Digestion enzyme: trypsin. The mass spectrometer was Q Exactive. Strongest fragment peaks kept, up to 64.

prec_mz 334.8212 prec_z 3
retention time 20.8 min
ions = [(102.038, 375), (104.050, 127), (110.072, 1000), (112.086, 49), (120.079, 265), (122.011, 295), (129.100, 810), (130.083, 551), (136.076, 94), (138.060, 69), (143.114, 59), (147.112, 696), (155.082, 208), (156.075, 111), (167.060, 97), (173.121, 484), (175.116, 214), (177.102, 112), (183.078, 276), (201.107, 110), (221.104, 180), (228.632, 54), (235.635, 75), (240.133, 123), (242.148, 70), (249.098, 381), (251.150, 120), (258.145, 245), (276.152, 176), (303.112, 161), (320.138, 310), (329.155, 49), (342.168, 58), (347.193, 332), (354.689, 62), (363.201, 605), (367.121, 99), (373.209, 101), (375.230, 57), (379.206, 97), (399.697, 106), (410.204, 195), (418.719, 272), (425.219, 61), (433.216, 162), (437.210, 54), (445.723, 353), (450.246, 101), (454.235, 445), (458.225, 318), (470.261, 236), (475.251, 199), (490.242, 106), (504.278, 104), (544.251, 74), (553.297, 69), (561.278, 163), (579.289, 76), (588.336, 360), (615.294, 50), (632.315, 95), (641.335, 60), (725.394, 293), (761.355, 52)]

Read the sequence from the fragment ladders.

The precursor ion (m/z 334.8212, charge 3+) has a neutral mass of 1001.442 Da.

In the y series, reading runs from the C-terminus and begins at water plus a proton (19.018):
y1 147.112: +128.094 = K
y2 276.152: +129.040 = E
y3 347.193: +71.041 = A
y4 475.251: +128.058 = Q
y5 588.336: +113.085 = L/I
y6 725.394: +137.058 = H
Taking the last y ion from MH+ leaves 277.06 = a gap consistent with C(+45.99) + Q

Result: [277.06]HLQAEK, incomplete where a mass is shown. Any L could be I.

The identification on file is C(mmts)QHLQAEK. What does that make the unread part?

277.06 = C(mmts)Q (calculated 277.055)
Total: 1001.442 Da calculated, 1001.442 Da from the precursor.

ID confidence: very strong, 99%
Fragment assignments: 147.112 y1 +K; 276.152 y2 +E; 347.193 y3 +A; 475.251 y4 +Q; 588.336 y5 +L; 725.394 y6 +H; 363.201 y6++; 258.145 y2-H2O; 458.225 y4-NH3; 354.689 y6-NH3++; 418.719 y7-NH3++; 122.011 a1; 379.206 internal-QHL; 450.246 internal-HLQA; 110.072 imm(H)